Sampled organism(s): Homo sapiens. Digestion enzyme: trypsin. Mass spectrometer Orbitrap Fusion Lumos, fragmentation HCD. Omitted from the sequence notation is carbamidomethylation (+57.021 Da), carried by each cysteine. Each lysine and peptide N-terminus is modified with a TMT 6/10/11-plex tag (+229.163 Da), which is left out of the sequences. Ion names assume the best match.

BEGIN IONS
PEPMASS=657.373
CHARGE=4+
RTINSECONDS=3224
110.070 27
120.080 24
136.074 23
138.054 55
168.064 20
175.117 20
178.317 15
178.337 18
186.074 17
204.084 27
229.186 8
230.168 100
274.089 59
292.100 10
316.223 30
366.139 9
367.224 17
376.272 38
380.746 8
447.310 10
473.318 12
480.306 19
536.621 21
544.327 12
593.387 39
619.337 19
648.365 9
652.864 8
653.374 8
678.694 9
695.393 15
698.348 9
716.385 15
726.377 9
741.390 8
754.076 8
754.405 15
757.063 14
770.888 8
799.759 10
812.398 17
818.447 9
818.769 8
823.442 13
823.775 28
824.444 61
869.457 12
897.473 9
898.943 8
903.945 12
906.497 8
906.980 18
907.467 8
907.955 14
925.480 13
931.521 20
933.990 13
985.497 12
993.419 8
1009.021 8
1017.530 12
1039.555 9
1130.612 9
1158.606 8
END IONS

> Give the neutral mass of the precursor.
First m/z − 1.00728, then × 4: 2625.463 Da.

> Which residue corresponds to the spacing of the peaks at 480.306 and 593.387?
Observed 113.081, residue mass 113.084, matched to leucine or isoleucine (L/I).

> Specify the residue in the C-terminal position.
That is lysine (K).

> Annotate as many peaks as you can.
mz,ion
376.272,y1
316.223,y3++
380.746,y4++
619.337,y8++
726.377,y10++
536.621,y11+++
1017.530,y15++
678.694,y15+++
716.385,y16+++
1130.612,y17++
754.076,y17+++
367.224,b1
480.306,b2
593.387,b3
695.393,b10++
869.457,b13++
933.990,b14++
903.945,y13-NH3++
1009.021,y15-NH3++
925.480,b14-NH3++
652.864,precursor-H2O++++
110.070,imm H
120.080,imm F
230.168,whole tag
754.405,y17+++ M+1

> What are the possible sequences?
HLLPLTDRVDSFNEEVRK, probability 99%

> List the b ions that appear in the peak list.
b1, b2, b3, b10, b13 and b14.

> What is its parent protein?
Integrin beta-5 (ITGB5, P18084), residues 219 to 236.

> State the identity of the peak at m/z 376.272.
m/z 376.272 is y1: the last residue (K), charge 1+.